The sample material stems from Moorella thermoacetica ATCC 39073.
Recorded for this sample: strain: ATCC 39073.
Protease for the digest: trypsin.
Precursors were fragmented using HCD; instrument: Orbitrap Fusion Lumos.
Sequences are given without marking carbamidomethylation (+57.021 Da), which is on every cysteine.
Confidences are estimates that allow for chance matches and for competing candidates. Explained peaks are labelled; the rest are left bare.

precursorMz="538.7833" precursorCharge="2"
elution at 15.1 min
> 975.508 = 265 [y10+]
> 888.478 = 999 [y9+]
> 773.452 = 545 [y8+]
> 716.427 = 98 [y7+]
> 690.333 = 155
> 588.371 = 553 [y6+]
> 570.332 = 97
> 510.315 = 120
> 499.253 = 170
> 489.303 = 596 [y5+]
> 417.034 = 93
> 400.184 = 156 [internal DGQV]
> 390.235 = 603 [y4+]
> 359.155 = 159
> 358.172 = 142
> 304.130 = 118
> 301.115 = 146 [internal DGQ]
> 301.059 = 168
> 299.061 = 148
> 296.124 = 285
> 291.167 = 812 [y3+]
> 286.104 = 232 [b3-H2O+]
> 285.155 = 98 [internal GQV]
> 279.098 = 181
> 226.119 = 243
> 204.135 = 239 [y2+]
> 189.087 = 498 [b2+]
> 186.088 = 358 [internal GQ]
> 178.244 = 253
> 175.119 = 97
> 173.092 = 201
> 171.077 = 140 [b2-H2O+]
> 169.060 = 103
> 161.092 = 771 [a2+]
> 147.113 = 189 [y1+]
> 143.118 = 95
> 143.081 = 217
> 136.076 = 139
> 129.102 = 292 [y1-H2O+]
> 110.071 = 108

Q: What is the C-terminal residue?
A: The residue is lysine (K).

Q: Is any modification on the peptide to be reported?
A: No modification to report.

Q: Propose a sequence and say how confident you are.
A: TSDGQVVVSGK, probability 0.99

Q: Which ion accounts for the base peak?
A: That's y9+ at m/z 888.478, in other words the last 9 residues (DGQVVVSGK), charge 1+.

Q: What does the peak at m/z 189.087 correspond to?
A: m/z 189.087 is due to b2+, that is, the first 2 residues (TS), charge 1+.